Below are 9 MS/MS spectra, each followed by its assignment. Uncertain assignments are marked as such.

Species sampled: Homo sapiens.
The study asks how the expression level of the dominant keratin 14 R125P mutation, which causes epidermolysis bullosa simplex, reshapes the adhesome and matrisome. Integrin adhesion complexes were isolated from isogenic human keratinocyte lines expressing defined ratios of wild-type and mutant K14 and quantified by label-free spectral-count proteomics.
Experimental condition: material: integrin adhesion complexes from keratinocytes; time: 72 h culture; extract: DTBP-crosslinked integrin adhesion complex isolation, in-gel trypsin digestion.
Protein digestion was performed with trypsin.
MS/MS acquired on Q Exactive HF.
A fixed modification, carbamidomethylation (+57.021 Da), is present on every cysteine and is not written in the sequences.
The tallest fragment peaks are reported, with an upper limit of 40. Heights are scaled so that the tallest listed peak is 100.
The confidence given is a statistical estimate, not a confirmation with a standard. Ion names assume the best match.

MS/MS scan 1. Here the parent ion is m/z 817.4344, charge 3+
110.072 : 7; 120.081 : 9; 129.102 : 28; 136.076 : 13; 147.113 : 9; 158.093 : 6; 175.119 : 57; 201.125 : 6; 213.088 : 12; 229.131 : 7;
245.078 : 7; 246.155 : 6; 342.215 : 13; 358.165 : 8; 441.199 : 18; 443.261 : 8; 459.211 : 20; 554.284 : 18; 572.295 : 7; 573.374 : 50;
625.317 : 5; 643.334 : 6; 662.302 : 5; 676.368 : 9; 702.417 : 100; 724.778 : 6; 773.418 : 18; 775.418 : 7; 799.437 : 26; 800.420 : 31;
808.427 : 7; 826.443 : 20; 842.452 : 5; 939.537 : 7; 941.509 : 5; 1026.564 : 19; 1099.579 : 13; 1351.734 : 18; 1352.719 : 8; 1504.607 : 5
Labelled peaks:
m/z 129.102: y1-H2O
m/z 826.443: y8
m/z 1026.564: y10
m/z 1351.734: y13
m/z 1099.579: b13
m/z 676.368: y13^2+
m/z 147.113: y1
m/z 110.072: immonium H
m/z 939.537: y9
m/z 808.427: y8-H2O
m/z 842.452: b10
m/z 941.509: b11
Best candidate: IKGGADVSGGVSAPDISLGEGHLSVK (90%)
Molecular formula: C105H176N30O37 | From protein: Neuroblast differentiation-associated protein AHNAK (AHNAK, Q09666) | Order not shown by the fragments: I1-G10, S12-A13, P14-I16, G19-V25

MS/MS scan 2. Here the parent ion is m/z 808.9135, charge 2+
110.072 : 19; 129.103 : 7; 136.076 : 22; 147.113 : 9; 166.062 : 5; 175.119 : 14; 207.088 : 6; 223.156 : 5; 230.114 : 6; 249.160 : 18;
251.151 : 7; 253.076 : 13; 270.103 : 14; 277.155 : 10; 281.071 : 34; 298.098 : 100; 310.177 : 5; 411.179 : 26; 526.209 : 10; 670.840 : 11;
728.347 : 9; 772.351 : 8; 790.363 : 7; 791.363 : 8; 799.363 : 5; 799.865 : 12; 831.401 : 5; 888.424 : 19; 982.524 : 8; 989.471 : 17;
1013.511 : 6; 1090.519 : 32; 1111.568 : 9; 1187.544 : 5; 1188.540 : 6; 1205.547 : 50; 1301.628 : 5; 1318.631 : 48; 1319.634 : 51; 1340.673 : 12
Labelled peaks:
m/z 136.076: immonium Y
m/z 249.160: a2
m/z 1340.673: y11
m/z 670.840: y11^2+
m/z 277.155: b2
m/z 147.113: y1
m/z 1111.568: y9
m/z 982.524: y8
m/z 129.103: y1-H2O
m/z 310.177: y2
Best candidate: YLTQETNKVETYK (90%)
Molecular formula: C72H113N17O25 | From protein: Parathyroid hormone-related protein (PTHLH, P12272) | Order not shown by the fragments: Y1-L2, T3-Q4, T6-T11

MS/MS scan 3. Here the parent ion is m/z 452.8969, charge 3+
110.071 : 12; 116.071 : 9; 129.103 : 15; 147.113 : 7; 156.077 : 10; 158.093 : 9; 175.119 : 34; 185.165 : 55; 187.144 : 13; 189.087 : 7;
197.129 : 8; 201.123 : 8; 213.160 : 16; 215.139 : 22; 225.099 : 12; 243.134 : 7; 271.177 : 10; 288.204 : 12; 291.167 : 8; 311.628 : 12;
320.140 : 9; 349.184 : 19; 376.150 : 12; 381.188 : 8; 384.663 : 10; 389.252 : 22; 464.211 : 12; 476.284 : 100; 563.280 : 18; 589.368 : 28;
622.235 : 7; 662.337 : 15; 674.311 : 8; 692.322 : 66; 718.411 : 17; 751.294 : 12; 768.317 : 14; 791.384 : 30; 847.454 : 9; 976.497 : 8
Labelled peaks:
m/z 718.411: y6
m/z 129.103: y1-H2O
m/z 768.317: b7
m/z 147.113: y1
Best candidate: AAM[Oxidation]YSVEITVEK (70%); none of these (30%)

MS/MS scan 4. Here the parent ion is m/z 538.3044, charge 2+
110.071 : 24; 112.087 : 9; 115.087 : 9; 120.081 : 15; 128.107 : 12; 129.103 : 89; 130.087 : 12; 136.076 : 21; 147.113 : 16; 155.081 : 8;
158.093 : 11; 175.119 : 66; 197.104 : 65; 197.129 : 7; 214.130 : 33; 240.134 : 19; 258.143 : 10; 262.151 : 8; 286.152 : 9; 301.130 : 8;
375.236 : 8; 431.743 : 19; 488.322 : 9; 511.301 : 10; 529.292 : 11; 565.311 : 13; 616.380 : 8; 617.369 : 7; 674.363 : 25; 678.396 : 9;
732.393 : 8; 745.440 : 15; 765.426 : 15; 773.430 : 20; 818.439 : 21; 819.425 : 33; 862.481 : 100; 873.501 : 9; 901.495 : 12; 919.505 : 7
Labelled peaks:
m/z 862.481: y7
m/z 175.119: y1
m/z 197.104: b2-NH3
m/z 214.130: b2
m/z 674.363: b6
m/z 136.076: immonium Y
m/z 773.430: b7
m/z 431.743: y7^2+
m/z 765.426: y6
m/z 745.440: a7
m/z 565.311: y4
m/z 901.495: b8
m/z 158.093: y1-NH3
m/z 511.301: b5
m/z 286.152: y2-NH3
m/z 112.087: immonium R-NH3
m/z 678.396: y5
m/z 873.501: a8
Best candidate: GRPSLYVQR (99%)
Molecular formula: C47H78N16O13 | From protein: Mitotic interactor and substrate of PLK1 (MISP, Q8IVT2) | Order not shown by the fragments: G1-R2

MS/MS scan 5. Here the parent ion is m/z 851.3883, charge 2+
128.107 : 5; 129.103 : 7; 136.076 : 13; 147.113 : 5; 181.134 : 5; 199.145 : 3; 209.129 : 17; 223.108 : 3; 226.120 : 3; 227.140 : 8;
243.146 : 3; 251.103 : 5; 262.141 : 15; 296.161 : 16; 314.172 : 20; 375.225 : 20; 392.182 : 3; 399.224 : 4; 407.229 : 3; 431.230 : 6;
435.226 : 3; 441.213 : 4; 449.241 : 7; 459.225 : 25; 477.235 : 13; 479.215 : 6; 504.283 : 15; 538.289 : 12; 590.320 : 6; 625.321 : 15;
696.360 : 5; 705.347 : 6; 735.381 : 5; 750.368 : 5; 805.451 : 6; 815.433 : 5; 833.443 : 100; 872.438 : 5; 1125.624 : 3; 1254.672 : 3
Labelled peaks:
m/z 136.076: immonium Y
m/z 872.438: y7
m/z 735.381: y6
Best candidate: YTYSEWHSFTQPR (60%); none of these (40%)

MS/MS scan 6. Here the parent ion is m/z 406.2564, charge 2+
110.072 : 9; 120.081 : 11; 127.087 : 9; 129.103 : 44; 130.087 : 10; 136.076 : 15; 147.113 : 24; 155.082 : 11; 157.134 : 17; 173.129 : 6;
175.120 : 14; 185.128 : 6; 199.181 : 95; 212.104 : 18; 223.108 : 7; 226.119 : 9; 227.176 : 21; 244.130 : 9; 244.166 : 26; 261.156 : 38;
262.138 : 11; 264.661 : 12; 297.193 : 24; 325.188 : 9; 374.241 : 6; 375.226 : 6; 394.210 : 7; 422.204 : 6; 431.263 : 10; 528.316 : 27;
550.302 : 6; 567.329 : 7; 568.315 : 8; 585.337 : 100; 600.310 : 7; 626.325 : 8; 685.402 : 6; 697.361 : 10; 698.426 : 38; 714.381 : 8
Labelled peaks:
m/z 585.337: y6
m/z 199.181: a2
m/z 129.103: y1-H2O
m/z 698.426: y7
m/z 261.156: y2
m/z 528.316: y5
m/z 147.113: y1
m/z 227.176: b2
m/z 212.104: GPG internal
m/z 264.661: y5^2+
m/z 155.082: GP internal
m/z 431.263: y4
m/z 130.087: y1-NH3
m/z 127.087: GP-CO internal
m/z 325.188: LGPG internal
m/z 244.130: y2-NH3
m/z 568.315: y6-NH3
m/z 374.241: y3
Best candidate: ILGPGLNK (99%)
Molecular formula: C37H66N10O10 | From protein: Large ribosomal subunit protein uL1 (RPL10A, P62906) | Order not shown by the fragments: none

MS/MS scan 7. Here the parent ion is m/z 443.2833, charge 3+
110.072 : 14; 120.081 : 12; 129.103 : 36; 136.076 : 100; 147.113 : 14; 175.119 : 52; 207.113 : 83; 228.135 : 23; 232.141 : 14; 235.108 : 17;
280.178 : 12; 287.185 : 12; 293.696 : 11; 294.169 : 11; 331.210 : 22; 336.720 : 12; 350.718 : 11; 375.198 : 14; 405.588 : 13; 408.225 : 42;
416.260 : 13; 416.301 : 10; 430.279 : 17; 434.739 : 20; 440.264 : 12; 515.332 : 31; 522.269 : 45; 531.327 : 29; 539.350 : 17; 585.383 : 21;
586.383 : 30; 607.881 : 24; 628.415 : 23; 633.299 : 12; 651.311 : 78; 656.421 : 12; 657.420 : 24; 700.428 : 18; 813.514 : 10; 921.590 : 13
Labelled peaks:
m/z 175.119: y1
m/z 515.332: y4
m/z 607.881: y10^2+
m/z 628.415: y5
m/z 700.428: b6
m/z 539.350: y9^2+
m/z 110.072: immonium H
m/z 405.588: y10^3+
m/z 416.260: y3
m/z 921.590: y8
m/z 350.718: b6^2+
m/z 813.514: b7
Best candidate: LHRPPVIVLQR (99%)
Molecular formula: C61H106N20O13 | From protein: Serine protease HTRA1 (HTRA1, Q92743) | Order not shown by the fragments: P4-V6, L9-Q10

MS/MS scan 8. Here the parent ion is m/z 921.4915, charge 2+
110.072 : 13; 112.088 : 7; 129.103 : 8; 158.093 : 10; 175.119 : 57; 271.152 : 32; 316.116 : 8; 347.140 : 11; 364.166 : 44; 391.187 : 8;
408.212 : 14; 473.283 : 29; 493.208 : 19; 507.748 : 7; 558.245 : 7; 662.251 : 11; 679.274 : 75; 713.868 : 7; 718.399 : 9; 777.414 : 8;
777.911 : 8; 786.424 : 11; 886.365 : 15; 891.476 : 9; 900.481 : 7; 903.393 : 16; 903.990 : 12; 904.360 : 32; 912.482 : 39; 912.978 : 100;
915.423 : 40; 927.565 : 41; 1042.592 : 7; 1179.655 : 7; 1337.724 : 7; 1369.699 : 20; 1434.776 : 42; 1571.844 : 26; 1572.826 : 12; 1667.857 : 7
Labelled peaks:
m/z 912.978: prec-NH3^2+
m/z 175.119: y1
m/z 1434.776: y14
m/z 927.565: y9
m/z 915.423: b9
m/z 912.482: prec-H2O^2+
m/z 271.152: b3
m/z 473.283: y5
m/z 1571.844: y15
m/z 1369.699: b13
m/z 408.212: b4
m/z 110.072: immonium H
m/z 786.424: y15^2+
m/z 158.093: y1-NH3
m/z 777.911: y15-NH3^2+
m/z 391.187: b4-NH3
m/z 777.414: y15-H2O^2+
m/z 1667.857: b17
m/z 507.748: b10^2+
m/z 1042.592: y10
m/z 1179.655: y11
m/z 1337.724: y13
m/z 112.088: immonium R-NH3
m/z 713.868: b14^2+
Best candidate: GGRHPSAHDVILEGAGLR (99%)
Molecular formula: C78H128N28O24 | From protein: Laminin subunit gamma-2 (LAMC2, Q13753) | Order not shown by the fragments: G1-R3, S6-A7, I11-E13, A15-L17

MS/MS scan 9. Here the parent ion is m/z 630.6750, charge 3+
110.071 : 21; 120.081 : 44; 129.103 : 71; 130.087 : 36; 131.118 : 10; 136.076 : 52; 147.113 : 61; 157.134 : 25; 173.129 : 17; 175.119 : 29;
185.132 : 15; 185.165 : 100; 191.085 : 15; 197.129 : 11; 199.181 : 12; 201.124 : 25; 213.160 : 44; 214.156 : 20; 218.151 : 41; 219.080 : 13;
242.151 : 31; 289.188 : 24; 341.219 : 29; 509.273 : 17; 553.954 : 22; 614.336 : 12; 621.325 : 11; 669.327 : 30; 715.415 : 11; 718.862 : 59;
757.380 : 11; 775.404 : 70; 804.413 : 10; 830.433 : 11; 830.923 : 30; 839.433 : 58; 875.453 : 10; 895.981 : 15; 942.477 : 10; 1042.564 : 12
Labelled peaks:
m/z 185.165: a2
m/z 129.103: y1-H2O
m/z 775.404: y14^2+
m/z 147.113: y1
m/z 718.862: y13^2+
m/z 839.433: y15^2+
m/z 136.076: immonium Y
m/z 213.160: b2
m/z 218.151: y2
m/z 130.087: y1-NH3
m/z 242.151: LQ internal
m/z 669.327: y12^2+
m/z 830.923: y15-NH3^2+
m/z 341.219: b3
m/z 201.124: y2-NH3
m/z 289.188: y3
m/z 214.156: LQ-CO internal
m/z 509.273: y5
m/z 895.981: y16^2+
m/z 830.433: y15-H2O^2+
Best candidate: VLQIVTNRDDVQGYAAK (99%)
Molecular formula: C82H136N24O27 | From protein: AP-2 complex subunit alpha-1 (AP2A1, O95782) | Order not shown by the fragments: T6-Q12, G13-Y14